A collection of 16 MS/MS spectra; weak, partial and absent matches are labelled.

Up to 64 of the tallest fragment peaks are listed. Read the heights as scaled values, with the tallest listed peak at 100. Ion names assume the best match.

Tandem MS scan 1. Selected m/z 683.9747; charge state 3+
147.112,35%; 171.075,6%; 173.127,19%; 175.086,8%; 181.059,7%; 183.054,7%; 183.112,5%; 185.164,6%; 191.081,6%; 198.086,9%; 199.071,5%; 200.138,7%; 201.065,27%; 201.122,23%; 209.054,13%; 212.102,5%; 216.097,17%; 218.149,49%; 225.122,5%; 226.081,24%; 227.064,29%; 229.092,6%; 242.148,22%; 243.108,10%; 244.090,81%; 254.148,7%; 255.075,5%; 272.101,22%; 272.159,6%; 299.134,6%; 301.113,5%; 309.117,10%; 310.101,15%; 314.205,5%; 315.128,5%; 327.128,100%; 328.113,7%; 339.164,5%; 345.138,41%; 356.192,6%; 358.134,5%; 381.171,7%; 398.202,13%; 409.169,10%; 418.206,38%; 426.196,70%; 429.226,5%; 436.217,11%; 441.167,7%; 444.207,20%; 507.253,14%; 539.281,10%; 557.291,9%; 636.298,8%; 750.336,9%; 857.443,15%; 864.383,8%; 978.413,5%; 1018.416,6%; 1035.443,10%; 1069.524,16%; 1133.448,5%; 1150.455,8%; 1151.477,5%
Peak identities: 327.128: b3-H2O+, 244.090: b2+, 426.196: b4-H2O+, 218.149: y2+, 345.138: b3+, 418.206: y3-H2O+, 147.112: y1+, 227.064: b2-NH3+, 226.081: b2-H2O+, 201.122: y2-NH3+, 242.148: int. IQ, 444.207: b4+, 216.097: a2+, 507.253: y4+, 436.217: y3+, 1035.443: y9+, 539.281: b5-H2O+, 243.108: int. QN, 557.291: b5+, 750.336: y6+, 864.383: y7+, 1150.455: y10+, 636.298: y5+, 328.113: b3-NH3+, 200.138: y2-H2O+, 1018.416: y9-NH3+, 229.092: int. NN, 356.192: int. IQN, 358.134: int. NNE, 314.205: int. TVI, 1133.448: y10-NH3+, 978.413: y8+, 315.128: int. NEA
Hits:
1. DQTVIQNTDGNNNEAW(diox)AK (90%)
Chemical formula: C83H128N26O35; From protein: Serotransferrin (TF, Q29443); Protein's organism: Bos taurus; Order taken from the database: D1-Q2, Q6-T8

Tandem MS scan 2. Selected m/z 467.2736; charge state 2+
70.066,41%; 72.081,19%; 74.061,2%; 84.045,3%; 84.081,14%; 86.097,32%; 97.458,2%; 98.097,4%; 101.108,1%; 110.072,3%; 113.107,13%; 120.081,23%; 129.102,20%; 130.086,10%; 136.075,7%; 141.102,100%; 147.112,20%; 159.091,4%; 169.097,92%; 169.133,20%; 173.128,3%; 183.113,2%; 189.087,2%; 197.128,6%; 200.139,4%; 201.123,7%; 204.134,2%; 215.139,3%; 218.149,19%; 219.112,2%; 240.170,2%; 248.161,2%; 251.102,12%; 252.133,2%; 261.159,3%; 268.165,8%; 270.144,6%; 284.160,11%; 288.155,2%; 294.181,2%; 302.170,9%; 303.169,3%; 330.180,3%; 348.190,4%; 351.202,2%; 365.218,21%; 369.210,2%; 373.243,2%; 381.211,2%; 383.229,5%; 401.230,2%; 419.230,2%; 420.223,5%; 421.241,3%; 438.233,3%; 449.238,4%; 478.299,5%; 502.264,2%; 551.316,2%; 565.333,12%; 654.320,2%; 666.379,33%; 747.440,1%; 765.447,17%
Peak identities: 141.102: a2+, 169.097: b2+, 70.066: a1+, 666.379: y6+, 86.097: imm. L/I, 120.081: imm. F, 365.218: y3+, 147.112: y1+, 129.102: y1-H2O+, 72.081: imm. V, 218.149: y2+, 765.447: y7+, 84.081: imm. K-NH3, 565.333: y5+, 284.160: int. TSL-H2O, 130.086: y1-NH3+, 302.170: int. TSL, 268.165: b3+, 201.123: y2-NH3+, 270.144: int. VTS-H2O, 478.299: y4+, 383.229: y7++, 348.190: y3-NH3+, 449.238: int. TSLF, 200.139: y2-H2O+, 438.233: b5-H2O+, 261.159: int. LF, 219.112: int. FA, 551.316: b6-H2O+, 369.210: b4+, 419.230: int. SLFA, 189.087: int. TS, 288.155: int. VTS, 74.061: imm. T, 351.202: b4-H2O+, 240.170: a3+, 101.108: imm. K, 747.440: y7-H2O+
Hits:
1. (+26)-AAVTSLFAK (85%)
2. something unlisted (15%)
From protein: Hemoglobin fetal subunit beta (P02081); Protein's organism: Bos taurus; Order taken from the database: A1-A2

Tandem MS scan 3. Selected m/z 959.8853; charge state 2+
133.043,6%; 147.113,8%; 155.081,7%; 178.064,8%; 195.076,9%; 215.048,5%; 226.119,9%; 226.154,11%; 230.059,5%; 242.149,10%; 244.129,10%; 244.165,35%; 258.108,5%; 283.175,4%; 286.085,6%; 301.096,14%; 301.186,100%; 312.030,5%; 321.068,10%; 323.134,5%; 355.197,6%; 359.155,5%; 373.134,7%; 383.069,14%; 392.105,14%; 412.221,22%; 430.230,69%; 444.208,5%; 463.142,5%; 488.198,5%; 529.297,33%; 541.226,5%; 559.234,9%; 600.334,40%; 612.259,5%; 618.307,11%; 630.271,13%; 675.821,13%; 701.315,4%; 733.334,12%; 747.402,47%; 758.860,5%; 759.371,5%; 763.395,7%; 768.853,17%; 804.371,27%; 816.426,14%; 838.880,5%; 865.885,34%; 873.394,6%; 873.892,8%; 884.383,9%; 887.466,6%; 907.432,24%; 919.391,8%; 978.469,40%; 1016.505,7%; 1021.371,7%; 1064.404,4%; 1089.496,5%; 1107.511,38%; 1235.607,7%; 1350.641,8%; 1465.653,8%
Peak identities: 301.186: y3+, 430.230: y4+, 747.402: y7+, 978.469: y9+, 600.334: y6+, 1107.511: y10+, 244.165: y2+, 529.297: y5+, 804.371: y15++, 907.432: y8+, 412.221: y4-H2O+, 768.853: y14++, 383.069: b3+, 675.821: y12++, 733.334: y13++, 618.307: y11++, 226.154: y2-H2O+, 244.129: int. DK, 884.383: y16++, 147.113: y1+, 1350.641: y12+, 1465.653: y13+, 373.134: int. AADD, 155.081: int. GP, 1235.607: y11+, 133.043: imm. C(cam), 444.208: int. DKEA, 312.030: b2+, 258.108: int. AAD, 359.155: int. DDK, 488.198: int. DDKE, 1089.496: y10-H2O+, 283.175: y3-H2O+
Hits:
1. C(triox)C(cam)AADDKEAC(cam)FAVEGPK (90%)
Chemical formula: C76H119N21O31S3; From protein: Albumin (ALB, P02769); Protein's organism: Bos taurus; Order taken from the database: none

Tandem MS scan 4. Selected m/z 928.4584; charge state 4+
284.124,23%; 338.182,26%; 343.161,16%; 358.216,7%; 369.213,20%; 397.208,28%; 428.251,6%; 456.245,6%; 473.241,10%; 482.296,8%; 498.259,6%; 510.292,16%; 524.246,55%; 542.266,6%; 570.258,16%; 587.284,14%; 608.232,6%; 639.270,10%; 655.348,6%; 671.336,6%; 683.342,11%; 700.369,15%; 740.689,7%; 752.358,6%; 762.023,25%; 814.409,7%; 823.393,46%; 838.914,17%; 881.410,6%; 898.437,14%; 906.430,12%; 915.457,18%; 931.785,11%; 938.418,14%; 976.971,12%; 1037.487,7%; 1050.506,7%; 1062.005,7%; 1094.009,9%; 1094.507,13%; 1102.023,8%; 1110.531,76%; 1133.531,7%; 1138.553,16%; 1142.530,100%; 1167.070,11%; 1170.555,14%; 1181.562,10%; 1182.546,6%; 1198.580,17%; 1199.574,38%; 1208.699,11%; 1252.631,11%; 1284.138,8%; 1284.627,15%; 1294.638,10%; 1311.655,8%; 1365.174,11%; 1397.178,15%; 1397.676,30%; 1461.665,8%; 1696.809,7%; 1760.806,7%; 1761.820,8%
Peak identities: 1142.530: y19++, 1110.531: y19-CH4SO++, 524.246: y4+, 823.393: y7+, 1199.574: b11+ isotope, 1397.676: y24++ isotope, 397.208: int. PEGI, 338.182: y2+, 762.023: y19+++, 284.124: int. PEG, 915.457: b8+, 838.914: y14++, 1198.580: b11+, 343.161: int. LDN, 510.292: int. PEGII, 570.258: b5-NH3+, 1397.178: y24++, 700.369: b6+, 587.284: b5+, 938.418: y8+, 898.437: b8-NH3+, 1094.507: y18++ isotope, 976.971: y16++, 931.785: y24+++, 1365.174: y24-CH4SO++, 683.342: b6-NH3+, 1294.638: y11+, 639.270: y5+, 473.241: b4+, 1094.009: y18++, 1311.655: b12+, 1133.531: y19-H2O++, 1062.005: y18-CH4SO++, 1037.487: y9+, 814.409: b7+, 358.216: b3+, 456.245: int. LLDN, 752.358: y6+
Hits:
1. MLLDNINTPEGIIPSM(ox)FEPEREKVDAIDGEYR at M+3 (98%)
Chemical formula: C161H255N41O55S2; Order taken from the database: M1-L3, P9-G11, S15-M16, F17-E18, P19-R21, E22-K23, G29-E30, Y31-R32

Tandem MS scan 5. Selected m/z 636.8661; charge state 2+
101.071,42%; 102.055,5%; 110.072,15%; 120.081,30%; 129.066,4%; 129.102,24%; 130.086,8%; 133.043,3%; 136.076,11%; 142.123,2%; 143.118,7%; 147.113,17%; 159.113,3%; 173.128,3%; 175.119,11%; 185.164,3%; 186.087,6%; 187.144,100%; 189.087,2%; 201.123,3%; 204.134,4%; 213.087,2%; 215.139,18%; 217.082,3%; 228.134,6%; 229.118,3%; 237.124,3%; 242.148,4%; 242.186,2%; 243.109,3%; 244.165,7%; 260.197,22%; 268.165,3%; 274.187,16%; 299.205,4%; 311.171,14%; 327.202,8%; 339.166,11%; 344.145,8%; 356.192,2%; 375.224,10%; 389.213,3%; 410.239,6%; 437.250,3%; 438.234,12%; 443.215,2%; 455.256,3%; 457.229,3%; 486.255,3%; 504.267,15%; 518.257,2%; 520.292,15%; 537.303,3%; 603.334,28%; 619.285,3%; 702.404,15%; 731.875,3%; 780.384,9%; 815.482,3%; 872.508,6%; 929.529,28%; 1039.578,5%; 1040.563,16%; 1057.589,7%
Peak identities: 187.144: a2+, 101.071: imm. Q, 603.334: y5+, 929.529: y9+, 129.102: y1-H2O+, 260.197: y2+, 215.139: b2+, 147.113: y1+, 1040.563: y10-NH3+, 504.267: y4+, 520.292: y10-H2O++, 702.404: y6+, 375.224: y3+, 130.086: y1-NH3+, 327.202: int. GGLV, 344.145: int. VED, 1057.589: y10+, 228.134: int. GGL, 872.508: y8+, 186.087: int. QG, 1039.578: y10-H2O+, 102.055: imm. E, 242.148: int. LQ, 201.123: int. VE-CO, 243.109: int. QGG, 457.229: int. VEDL, 815.482: y7+, 486.255: y4-H2O+, 229.118: int. VE, 443.215: int. VVED, 356.192: int. LQGG, 242.186: y2-H2O+
Hits:
1. TLQGGLVVEDLK at M+1 (99%)
Chemical formula: C56H98N14O19; Order taken from the database: T1-L2

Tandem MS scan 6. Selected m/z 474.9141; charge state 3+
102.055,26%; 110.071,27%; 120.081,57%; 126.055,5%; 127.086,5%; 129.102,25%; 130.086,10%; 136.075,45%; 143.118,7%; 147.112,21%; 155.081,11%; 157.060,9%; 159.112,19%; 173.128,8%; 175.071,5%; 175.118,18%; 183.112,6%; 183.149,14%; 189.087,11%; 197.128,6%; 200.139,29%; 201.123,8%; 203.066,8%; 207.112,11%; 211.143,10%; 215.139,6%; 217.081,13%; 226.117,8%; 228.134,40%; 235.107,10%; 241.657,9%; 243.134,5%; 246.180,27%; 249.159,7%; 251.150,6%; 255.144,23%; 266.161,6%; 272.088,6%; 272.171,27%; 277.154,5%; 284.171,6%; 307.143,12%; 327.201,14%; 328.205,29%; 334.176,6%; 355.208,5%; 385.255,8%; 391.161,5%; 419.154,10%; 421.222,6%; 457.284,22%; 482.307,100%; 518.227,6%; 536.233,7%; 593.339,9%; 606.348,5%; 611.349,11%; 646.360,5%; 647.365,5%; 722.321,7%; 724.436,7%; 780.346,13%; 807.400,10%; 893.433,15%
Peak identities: 482.307: y4+, 120.081: imm. F, 136.075: imm. Y, 272.171: y2+, 102.055: imm. E, 255.144: y2-NH3+, 175.118: y1+, 611.349: y5+, 419.154: b4-H2O+, 593.339: y5-H2O+, 241.657: y4++, 385.255: y3+, 203.066: b2+, 724.436: y6+, 536.233: b5+, 334.176: int. SFV, 272.088: b3-H2O+, 518.227: b5-H2O+, 175.071: a2+
Hits:
1. SN(deam)SFVYLEPLPR (98%)
Chemical formula: C66H99N15O20; From protein: Alpha-2-macroglobulin (A2M, Q7SIH1); Protein's organism: Bos taurus; Order taken from the database: S1-N2, S3-V5

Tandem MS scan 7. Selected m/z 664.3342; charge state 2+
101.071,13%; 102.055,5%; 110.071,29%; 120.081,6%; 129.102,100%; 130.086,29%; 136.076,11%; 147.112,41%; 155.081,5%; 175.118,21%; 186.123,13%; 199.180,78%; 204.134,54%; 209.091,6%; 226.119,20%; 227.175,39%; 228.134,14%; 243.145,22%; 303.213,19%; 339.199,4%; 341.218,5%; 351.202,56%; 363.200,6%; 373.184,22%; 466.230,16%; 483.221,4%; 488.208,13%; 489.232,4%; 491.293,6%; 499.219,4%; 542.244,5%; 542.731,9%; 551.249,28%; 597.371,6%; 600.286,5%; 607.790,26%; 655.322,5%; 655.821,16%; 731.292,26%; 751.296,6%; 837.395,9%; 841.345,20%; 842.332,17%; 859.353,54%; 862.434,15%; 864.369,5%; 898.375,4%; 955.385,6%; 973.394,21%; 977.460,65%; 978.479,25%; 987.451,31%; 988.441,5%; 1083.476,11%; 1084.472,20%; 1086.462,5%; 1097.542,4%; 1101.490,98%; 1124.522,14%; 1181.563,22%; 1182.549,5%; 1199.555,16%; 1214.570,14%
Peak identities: 129.102: y1-H2O+, 1101.490: y9+, 199.180: a2+, 977.460: b8+, 351.202: y3+, 859.353: y7+, 204.134: y2+, 147.112: y1+, 227.175: b2+, 987.451: y8+, 130.086: y1-NH3+, 551.249: y9++, 607.790: y10++, 731.292: y6+, 243.145: int. NK, 1181.563: b10+, 841.345: y7-H2O+, 1084.472: y9-NH3+, 842.332: y7-NH3+, 466.230: y4+, 655.821: p-NH3++, 862.434: b7+, 1214.570: y10+, 228.134: int. LN, 1124.522: b9+, 101.071: imm. Q, 186.123: y2-H2O+, 1083.476: y9-H2O+, 542.731: y9-NH3++, 597.371: b5+, 120.081: imm. F, 341.218: b3+, 542.244: y9-H2O++, 655.322: p-H2O++, 489.232: b8++
Hits:
1. ILNKQQDDFGK with a sodium ion in place of a proton (+21.982 Da); the site is not settled (90%)
From protein: Serotransferrin (TF, Q29443); Protein's organism: Bos taurus

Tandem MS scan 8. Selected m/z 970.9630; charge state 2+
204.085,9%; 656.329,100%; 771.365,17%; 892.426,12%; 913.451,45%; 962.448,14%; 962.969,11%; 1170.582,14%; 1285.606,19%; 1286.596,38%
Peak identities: 656.329: y5+, 913.451: y16++, 1286.596: y11+, 1285.606: b12+, 771.365: y6+, 1170.582: b11+, 962.448: p-NH3++
Hits:
1. DGTRKPVTDAEN(deam)C(cam)HLAR (85%)
2. something unlisted (15%)
Chemical formula: C78H129N27O29S; From protein: Serotransferrin (TF, Q29443); Protein's organism: Bos taurus; Order taken from the database: G2-P6, V7-E11, C13-R17

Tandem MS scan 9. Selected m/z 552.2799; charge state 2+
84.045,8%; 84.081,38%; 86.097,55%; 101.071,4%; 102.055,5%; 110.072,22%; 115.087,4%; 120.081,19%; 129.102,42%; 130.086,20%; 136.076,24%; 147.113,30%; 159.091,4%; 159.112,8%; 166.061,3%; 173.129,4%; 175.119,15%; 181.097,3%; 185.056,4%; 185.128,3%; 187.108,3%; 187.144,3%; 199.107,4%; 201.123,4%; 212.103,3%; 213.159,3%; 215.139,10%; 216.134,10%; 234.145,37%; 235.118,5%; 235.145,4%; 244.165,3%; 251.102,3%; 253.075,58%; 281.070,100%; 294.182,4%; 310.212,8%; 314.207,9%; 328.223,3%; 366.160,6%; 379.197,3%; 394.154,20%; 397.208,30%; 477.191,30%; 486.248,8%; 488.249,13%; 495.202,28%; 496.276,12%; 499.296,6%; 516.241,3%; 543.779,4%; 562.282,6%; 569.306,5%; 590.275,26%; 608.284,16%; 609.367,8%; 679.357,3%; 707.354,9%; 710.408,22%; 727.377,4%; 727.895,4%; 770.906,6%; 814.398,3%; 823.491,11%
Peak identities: 281.070: b2+, 253.075: a2+, 86.097: imm. L/I, 129.102: y1-H2O+, 84.081: imm. K-NH3, 234.145: y2+, 477.191: b4-H2O+, 397.208: y3+, 147.113: y1+, 495.202: b4+, 590.275: b5-H2O+, 136.076: imm. Y, 110.072: imm. H, 710.408: y6+, 130.086: y1-NH3+, 394.154: b3+, 608.284: b5+, 496.276: y4+, 823.491: y7+, 216.134: y2-H2O+, 215.139: int. LT, 314.207: int. TLV, 707.354: b6+, 310.212: int. LTL-H2O, 366.160: a3+, 213.159: int. LV, 328.223: int. LTL, 679.357: a6+, 251.102: int. YS, 187.144: int. LT-CO, 379.197: y3-H2O+
Hits:
1. C(pyrocam)HLTLVYSK (75%)
2. something unlisted (25%)

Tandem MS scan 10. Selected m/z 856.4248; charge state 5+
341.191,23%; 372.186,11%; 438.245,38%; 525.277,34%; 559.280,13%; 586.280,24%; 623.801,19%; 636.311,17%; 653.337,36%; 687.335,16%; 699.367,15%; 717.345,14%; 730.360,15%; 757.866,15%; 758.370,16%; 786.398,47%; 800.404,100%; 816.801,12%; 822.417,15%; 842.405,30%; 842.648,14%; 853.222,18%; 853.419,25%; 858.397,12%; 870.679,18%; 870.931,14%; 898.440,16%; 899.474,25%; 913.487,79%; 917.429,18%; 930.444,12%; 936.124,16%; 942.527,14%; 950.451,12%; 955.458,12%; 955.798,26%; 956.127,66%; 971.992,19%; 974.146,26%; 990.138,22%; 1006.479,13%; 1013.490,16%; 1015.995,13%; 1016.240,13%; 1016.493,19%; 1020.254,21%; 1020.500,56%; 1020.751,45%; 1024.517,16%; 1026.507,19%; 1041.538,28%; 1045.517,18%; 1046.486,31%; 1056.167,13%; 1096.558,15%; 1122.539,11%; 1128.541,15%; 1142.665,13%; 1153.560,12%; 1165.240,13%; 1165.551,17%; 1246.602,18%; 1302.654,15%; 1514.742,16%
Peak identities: 800.404: y7+, 913.487: y8+, 786.398: b8+, 438.245: y4+, 653.337: y6+, 525.277: y5+, 1041.538: y9+, 899.474: b9+, 853.419: b15-H2O++, 341.191: y3+, 623.801: b11++, 971.992: y17++, 1026.507: b18++, 1246.602: b11+, 1045.517: y18++, 636.311: y6-NH3+, 687.335: b7+, 758.370: y13++ isotope, 1024.517: y9-NH3+, 936.124: y24+++, 1514.742: y13+, 757.866: y13++, 1302.654: y11+, 730.360: b19+++, 870.931: y15-NH3++, 559.280: b10++, 1122.539: b29+++, 372.186: int. GGKE
Hits:
1. TVGGKEDVIW(diox)ELLNHAQEHFGKDKPDNFQLFQSPHGK (90%)
Chemical formula: C192H285N53O59; From protein: Serotransferrin (TF, Q29443); Protein's organism: Bos taurus; Order taken from the database: T1-D7, N14-E18, G21-K24, P25-D26, N27-F28, H35-K37

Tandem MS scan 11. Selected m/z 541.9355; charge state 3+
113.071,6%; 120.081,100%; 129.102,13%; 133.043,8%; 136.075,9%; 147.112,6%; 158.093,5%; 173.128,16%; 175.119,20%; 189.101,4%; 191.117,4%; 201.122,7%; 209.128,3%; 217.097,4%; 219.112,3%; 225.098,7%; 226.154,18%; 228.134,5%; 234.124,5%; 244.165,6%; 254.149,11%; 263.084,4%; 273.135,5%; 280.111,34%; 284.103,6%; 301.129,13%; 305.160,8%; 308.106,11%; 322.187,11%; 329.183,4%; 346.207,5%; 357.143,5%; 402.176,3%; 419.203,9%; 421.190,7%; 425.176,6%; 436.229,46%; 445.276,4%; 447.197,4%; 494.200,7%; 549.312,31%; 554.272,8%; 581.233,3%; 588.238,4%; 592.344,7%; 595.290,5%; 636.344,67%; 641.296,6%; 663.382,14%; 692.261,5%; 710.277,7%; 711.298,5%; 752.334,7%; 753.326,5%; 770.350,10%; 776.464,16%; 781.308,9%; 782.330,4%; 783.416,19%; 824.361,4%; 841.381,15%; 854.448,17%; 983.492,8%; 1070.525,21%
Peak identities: 120.081: imm. F, 636.344: y5+, 436.229: y3+, 549.312: y4+, 1070.525: y9+, 175.119: y1+, 783.416: y6+, 226.154: a2+, 854.448: y7+, 173.128: int. SI-CO, 841.381: b7+, 301.129: int. YH, 322.187: y2+, 254.149: b2+, 770.350: b6+, 419.203: y3-NH3+, 136.075: imm. Y, 554.272: b4+, 305.160: y2-NH3+, 983.492: y8+, 421.190: b7++, 225.098: int. HS, 752.334: b6-H2O+, 201.122: int. SI, 425.176: int. HSEA, 113.071: a1+, 158.093: y1-NH3+, 228.134: int. IN, 273.135: int. YH-CO, 595.290: y10-H2O++, 191.117: int. AF-CO, 824.361: b7-NH3+, 219.112: int. AF
Hits:
1. (+26)-NLYHSEAFSINFR (85%)
2. something unlisted (15%)
From protein: Alpha-1-antiproteinase (SERPINA1, P34955); Protein's organism: Bos taurus; Order taken from the database: N1-L2, Y3-H4

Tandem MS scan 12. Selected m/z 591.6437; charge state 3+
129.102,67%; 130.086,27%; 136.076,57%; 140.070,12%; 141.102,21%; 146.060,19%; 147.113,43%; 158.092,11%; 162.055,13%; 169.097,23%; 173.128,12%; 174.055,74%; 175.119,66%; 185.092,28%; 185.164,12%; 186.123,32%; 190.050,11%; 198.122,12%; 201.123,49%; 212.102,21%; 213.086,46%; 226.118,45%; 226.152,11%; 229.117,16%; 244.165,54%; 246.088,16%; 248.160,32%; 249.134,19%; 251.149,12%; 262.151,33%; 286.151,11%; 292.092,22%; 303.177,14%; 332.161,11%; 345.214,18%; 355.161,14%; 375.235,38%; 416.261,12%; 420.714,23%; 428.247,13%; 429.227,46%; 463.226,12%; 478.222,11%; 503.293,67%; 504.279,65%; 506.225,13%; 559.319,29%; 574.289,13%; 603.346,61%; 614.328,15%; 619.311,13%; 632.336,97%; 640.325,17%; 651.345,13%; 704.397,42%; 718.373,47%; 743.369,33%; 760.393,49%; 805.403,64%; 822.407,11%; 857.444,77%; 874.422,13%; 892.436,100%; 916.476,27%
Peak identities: 632.336: y5+, 857.444: y7+, 503.293: y4+, 175.119: y1+, 136.076: imm. Y, 760.393: y6+, 429.227: y7++, 704.397: b5+, 743.369: y6-NH3+, 916.476: b7+, 420.714: y7-NH3++, 614.328: y5-H2O+, 303.177: y2+, 355.161: int. PQE, 574.289: b4-NH3+, 416.261: y3+, 478.222: y8-NH3++, 286.151: y2-NH3+, 158.092: y1-NH3+
Hits:
1. (cam)-LYKELPDPQESIQR (50%)
2. LYK(cam)ELPDPQESIQR (20%)
3. something unlisted (30%)
The peaks do not settle the modification site.

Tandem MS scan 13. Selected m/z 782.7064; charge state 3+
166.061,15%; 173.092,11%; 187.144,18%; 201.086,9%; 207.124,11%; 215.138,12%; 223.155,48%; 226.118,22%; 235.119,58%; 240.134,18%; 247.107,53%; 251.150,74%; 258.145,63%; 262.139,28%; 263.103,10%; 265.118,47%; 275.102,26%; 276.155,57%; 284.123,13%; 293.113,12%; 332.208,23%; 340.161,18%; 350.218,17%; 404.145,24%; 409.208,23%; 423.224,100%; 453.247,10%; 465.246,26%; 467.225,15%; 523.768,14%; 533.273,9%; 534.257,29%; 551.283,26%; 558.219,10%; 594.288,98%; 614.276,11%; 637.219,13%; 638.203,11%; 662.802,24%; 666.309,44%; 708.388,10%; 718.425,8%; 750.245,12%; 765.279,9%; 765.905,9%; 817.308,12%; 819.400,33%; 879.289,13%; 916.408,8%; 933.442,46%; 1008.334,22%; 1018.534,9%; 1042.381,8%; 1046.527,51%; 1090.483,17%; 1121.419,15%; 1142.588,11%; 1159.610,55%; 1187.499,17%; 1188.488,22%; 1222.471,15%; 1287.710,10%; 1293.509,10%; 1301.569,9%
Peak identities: 423.224: y3+, 594.288: b5+, 251.150: b2+, 258.145: y2-H2O+, 276.155: y2+, 1159.610: b10+, 1046.527: b9+, 223.155: a2+, 933.442: b8+, 666.309: y5+, 819.400: b7+, 534.257: y4-NH3+, 465.246: b4+, 551.283: y4+, 332.208: b3-H2O+, 226.118: int. PQ, 340.161: int. PQN, 350.218: b3+, 1187.499: y9+, 467.225: b8++, 523.768: b9++, 817.308: y6+, 1142.588: b10-NH3+, 708.388: b12++, 1287.710: b11+, 453.247: int. PQNL, 1018.534: a9+, 533.273: y4-H2O+, 916.408: b8-NH3+, 1042.381: y8-NH3+
Hits:
1. HLVDEPQNLIKQNC(triox)DQFEK (90%)
Chemical formula: C99H156N28O36S; From protein: Albumin (ALB, P02769); Protein's organism: Bos taurus; Order taken from the database: H1-L2, P6-Q7, E18-K19

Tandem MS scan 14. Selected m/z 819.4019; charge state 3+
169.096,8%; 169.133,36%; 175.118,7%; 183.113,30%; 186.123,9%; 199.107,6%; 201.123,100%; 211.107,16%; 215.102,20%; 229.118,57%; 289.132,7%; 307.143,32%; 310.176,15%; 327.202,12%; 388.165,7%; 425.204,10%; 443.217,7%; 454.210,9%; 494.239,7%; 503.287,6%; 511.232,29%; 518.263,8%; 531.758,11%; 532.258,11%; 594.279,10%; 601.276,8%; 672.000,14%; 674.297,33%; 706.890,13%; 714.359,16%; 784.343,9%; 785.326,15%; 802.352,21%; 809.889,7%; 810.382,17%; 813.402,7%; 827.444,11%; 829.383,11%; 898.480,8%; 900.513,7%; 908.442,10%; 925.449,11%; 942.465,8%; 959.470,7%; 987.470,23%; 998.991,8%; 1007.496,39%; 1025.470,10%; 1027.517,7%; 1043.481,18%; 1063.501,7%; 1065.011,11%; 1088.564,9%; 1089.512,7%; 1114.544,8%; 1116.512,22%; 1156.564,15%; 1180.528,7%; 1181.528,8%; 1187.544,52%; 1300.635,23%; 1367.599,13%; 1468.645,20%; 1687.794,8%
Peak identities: 201.123: a2+, 229.118: b2+, 1187.544: y9+, 1007.496: y16++, 674.297: y5+, 307.143: y2+, 511.232: y4+, 987.470: y7+, 1300.635: y10+, 1116.512: y8+, 802.352: y6+, 215.102: int. VD, 1043.481: b9+, 714.359: int. PTKC(cam)NL, 211.107: b2-H2O+, 1156.564: b10+, 310.176: b3-H2O+, 785.326: y6-NH3+, 327.202: int. PTK, 1065.011: y17++, 594.279: y9++, 1025.470: b9-H2O+, 908.442: y14++, 425.204: b4-H2O+, 454.210: y3+, 1114.544: y18++, 601.276: int. PTKC(cam)N, 1687.794: y13+, 998.991: y16-NH3++, 494.239: y7++, 443.217: b4+, 813.402: p-H2O+++, 388.165: int. C(cam)NL, 289.132: y2-H2O+, 199.107: int. PT
Hits:
1. EVVDPTKC(cam)NLLAEK(cam)QYGFC(cam)K (90%)
Chemical formula: C107H170N28O34S2; From protein: Alpha-2-HS-glycoprotein (AHSG, P12763); Protein's organism: Bos taurus; Order taken from the database: E1-V2, P5-T6, C8-N9, C19-K20

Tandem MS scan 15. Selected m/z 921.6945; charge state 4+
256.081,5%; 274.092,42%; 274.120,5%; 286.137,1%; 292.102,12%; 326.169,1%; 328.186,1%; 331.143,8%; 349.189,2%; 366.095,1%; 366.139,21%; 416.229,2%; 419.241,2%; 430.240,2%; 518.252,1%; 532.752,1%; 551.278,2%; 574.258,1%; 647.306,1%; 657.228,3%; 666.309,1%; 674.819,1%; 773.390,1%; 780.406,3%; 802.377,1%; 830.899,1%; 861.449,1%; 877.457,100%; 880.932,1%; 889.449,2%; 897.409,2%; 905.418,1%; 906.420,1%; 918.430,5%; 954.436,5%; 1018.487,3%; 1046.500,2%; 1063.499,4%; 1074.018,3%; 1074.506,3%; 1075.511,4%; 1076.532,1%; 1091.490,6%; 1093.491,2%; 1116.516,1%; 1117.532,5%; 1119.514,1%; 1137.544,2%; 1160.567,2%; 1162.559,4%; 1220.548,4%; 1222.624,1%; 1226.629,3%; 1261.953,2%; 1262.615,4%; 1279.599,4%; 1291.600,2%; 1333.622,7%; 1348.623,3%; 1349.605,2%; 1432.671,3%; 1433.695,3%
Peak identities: 331.143: b3+, 1333.622: y12+, 1091.490: y10+, 274.120: b2+, 954.436: y9+, 1117.532: y21++, 1063.499: b9+, 1162.559: b10+, 1220.548: y11+, 1074.018: y20++, 1348.623: b12+, 1432.671: y13+, 349.189: y3+, 897.409: y8+, 551.278: y5+, 1291.600: b11+, 674.819: b12++, 830.899: y15++, 773.390: y14++, 880.932: y33++++, 1116.516: b21-NH3++, 666.309: b12-NH3++, 286.137: int. VEG, 328.186: int. VDI
Hits:
1. C(cam)IGISNRDFVEGVSGGSWVDIVLEHGSC(cam)VTTMAK at M+3 (50%)
2. C(cam)LGISNRDFVEGVSGGSWVDIVLEHGSC(cam)VTTMAK at M+3 (50%)
Mass alone cannot separate the I and L versions.

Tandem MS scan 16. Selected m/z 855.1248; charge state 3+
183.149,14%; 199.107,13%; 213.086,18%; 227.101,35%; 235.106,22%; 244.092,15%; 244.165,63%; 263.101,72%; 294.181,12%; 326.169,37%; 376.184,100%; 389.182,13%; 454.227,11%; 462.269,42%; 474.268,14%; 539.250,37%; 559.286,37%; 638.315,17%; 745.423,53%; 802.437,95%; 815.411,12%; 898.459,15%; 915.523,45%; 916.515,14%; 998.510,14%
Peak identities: 376.184: b3+, 802.437: y8+, 263.101: b2+, 244.165: y2+, 745.423: y7+, 915.523: y9+, 326.169: int. DPI, 539.250: b4+, 235.106: a2+, 213.086: int. DP, 638.315: b5+, 244.092: int. QD, 389.182: int. GPAY, 454.227: int. QDPI
Hits:
1. DFLYVSQDPIDQLLLGPAYGIPK at M+1 (90%)
Chemical formula: C121H184N26O35; From protein: acetyl-CoA C-acyltransferase (AaeL_AAEL002296, A0A1S4F1C3); Protein's organism: Aedes aegypti; Order taken from the database: D1-F2, S6-L14, P17-I21, P22-K23

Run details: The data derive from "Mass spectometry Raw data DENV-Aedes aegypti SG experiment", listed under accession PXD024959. Species in the dataset: Aedes aegypti and Dengue virus. The study looks for Aedes aegypti salivary gland proteins that bind dengue virus particles. Sucrose-purified DENV2 virions were incubated with or without salivary gland extract, re-purified on a sucrose gradient and analysed by LC-MS/MS in three biological replicates. Candidate binders were then tested by RNAi in cells and mosquitoes. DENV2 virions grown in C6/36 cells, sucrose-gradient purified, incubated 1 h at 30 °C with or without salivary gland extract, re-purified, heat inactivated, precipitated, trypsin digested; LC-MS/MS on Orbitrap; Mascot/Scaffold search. Proteins were digested with trypsin.